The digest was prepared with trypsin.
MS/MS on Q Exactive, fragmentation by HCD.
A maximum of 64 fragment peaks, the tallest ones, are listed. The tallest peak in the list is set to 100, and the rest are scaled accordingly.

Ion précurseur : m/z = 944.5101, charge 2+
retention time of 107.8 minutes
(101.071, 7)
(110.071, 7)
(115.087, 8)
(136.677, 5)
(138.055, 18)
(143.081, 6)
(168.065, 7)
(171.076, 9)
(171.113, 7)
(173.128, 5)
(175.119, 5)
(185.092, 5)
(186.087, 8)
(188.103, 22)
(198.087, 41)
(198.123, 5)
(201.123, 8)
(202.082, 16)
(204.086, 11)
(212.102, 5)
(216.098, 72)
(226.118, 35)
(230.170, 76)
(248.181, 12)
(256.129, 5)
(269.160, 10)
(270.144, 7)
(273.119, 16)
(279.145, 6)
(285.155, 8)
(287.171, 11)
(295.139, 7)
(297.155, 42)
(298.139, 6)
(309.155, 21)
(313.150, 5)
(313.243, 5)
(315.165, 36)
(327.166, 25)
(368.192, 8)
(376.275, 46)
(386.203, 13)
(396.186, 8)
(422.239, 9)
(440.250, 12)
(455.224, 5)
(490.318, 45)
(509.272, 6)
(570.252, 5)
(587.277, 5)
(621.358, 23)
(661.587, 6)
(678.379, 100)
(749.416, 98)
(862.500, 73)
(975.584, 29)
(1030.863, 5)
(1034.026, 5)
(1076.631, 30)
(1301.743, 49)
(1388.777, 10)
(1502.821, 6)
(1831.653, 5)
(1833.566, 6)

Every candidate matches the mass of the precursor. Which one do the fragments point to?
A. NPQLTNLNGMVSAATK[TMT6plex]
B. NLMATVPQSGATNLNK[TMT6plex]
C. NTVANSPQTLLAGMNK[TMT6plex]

C

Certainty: confident, 99%
Peak assignments: 101.071: Q immonium, 171.113: VA internal, 173.128: TV-CO internal, 185.092: SP internal, 186.087: AN internal, 188.103: a2, 198.087: b2-H2O, 198.123: PQ-CO internal, 201.123: TV internal, 202.082: NS internal, 216.098: b2, 226.118: PQ internal, 230.170: intact tag, 273.119: ANS internal, 285.155: VAN internal, 287.171: a3, 295.139: SPQ-H2O internal, 297.155: b3-H2O, 298.139: b3-NH3, 309.155: PQT-H2O internal, 313.150: SPQ internal, 315.165: b3, 327.166: PQT internal, 368.192: b4-H2O, 376.275: y1, 386.203: b4, 440.250: PQTL internal, 490.318: y2, 570.252: b6-NH3, 587.277: b6, 621.358: y3, 678.379: y4, 749.416: y5, 862.500: y6, 975.584: y7, 1076.631: y8, 1301.743: y10, 1388.777: y11, 1502.821: y12